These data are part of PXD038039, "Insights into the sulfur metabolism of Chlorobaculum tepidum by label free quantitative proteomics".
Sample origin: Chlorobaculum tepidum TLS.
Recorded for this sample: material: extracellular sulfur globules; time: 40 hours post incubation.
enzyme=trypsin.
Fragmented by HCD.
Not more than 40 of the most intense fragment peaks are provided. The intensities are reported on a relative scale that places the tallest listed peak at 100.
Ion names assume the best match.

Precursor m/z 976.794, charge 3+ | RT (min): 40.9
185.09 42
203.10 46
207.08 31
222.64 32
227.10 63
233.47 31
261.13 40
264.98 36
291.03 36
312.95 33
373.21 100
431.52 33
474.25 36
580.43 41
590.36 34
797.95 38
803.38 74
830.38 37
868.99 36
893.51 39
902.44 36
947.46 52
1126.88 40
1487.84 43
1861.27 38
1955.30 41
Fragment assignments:
185.09	b2-H2O
203.10	b2
373.21	y3
474.25	y4
803.38	y7
902.44	y8
Hits:
- TTSSNVLM(+15.99)VSTEGGM(+15.99)EIEKVAEETPEK: 0.60
- other: 0.40
Neutral mass: 2927.360 Da